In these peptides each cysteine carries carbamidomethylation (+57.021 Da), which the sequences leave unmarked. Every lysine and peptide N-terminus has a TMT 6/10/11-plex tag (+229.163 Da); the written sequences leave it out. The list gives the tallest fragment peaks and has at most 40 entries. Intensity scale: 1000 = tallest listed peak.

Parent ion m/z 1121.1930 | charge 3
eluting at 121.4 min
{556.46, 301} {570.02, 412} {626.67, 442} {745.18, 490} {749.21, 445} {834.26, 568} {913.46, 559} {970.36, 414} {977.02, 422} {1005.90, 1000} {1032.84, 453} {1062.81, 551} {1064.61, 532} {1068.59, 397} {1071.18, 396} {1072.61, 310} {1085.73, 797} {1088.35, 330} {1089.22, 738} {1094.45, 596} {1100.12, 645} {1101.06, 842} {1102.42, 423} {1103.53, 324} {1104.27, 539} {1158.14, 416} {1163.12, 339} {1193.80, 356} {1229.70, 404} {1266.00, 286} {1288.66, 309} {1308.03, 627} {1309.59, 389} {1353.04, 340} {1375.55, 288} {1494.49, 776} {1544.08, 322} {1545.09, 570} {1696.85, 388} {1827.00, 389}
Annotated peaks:
- 626.67: b8++
- 745.18: b4
- 834.26: y7
- 970.36: b14++
- 1005.90: b15++
- 1062.81: b16++
- 1193.80: b18++
- 1309.59: y23++
- 1494.49: b24++
- 1544.08: b25++
- 1696.85: y15
Proposed peptides:
#1 ECPEPCHIEGVQCLANDFAAM[Oxidation]QALVTR: probable
Elemental formula: C138[13C]4H226N39[15N]O46S4
Calculated mass: 3360.5562 Da
Share of listed intensity explained: 30%
Bonds covered: 10 of 26
Source protein: Narbonolide/10-deoxymethynolide synthase PikA1 (PAPYR_8948, A0ABQ8U9J5)
Protein's organism: Paratrimastix pyriformis
Precursor neutral mass: 3360.557 Da
Stretches of unproven order: E1-E4, P5-I8, E9-Q12, C13-L14, D17-F18, M21-L24, T26-R27

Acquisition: The sample was prepared from Paratrimastix pyriformis. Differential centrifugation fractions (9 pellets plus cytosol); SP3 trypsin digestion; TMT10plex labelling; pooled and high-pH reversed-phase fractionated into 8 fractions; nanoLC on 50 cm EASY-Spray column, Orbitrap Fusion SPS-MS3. Sample details: material: cells; tmt channels: differential centrifugation subcellular fractions (LOPIT). Proteins were cut into peptides with trypsin. Mass spectrometer: Orbitrap Fusion. Fragmentation method: CID. Fragment m/z values are accurate only to about 0.5.